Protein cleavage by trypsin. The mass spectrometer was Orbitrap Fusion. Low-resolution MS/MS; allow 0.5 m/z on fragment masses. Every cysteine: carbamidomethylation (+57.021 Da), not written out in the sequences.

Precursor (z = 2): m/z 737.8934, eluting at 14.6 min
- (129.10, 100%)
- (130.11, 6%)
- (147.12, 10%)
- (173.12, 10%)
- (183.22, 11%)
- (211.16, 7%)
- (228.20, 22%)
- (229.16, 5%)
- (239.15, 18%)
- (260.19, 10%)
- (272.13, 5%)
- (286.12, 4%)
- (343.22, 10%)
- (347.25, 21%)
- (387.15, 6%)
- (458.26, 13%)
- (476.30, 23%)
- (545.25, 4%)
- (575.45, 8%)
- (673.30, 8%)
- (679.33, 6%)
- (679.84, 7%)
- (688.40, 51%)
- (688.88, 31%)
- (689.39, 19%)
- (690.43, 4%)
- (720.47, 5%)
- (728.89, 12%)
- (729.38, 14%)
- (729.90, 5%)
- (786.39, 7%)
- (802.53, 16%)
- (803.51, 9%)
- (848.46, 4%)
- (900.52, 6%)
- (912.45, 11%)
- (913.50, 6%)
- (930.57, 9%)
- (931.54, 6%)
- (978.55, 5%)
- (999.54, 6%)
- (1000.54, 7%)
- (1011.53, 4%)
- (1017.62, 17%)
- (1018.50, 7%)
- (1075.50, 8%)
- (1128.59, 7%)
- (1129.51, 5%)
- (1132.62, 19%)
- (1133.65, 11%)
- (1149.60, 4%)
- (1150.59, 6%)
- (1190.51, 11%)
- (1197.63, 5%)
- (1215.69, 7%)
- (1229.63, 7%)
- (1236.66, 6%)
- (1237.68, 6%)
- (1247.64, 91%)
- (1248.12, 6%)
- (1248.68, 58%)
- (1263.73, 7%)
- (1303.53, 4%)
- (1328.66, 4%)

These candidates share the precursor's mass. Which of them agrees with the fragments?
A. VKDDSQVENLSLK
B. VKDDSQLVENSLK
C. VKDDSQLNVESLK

Answer: C (VKDDSQLNVESLK).

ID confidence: 0.99
Ion assignments:
mz,ion
129.10,y1-H2O
147.12,y1
211.16,b2-NH3
228.20,b2
260.19,y2
343.22,b3
347.25,y3
458.26,b4
476.30,y4
545.25,b5
575.45,y5
673.30,b6
688.40,y12 2+
689.39,y6
690.43,y6 iso1
728.89,precursor-H2O 2+
786.39,b7
802.53,y7
803.51,y7 iso1
900.52,b8
912.45,y8-H2O
930.57,y8
931.54,y8 iso1
1000.54,y9-NH3
1017.62,y9
1018.50,y9 iso1
1128.59,b10
1129.51,b10 iso1
1132.62,y10
1133.65,y10 iso1
1197.63,b11-H2O
1215.69,b11
1229.63,y11-H2O
1247.64,y11
1328.66,b12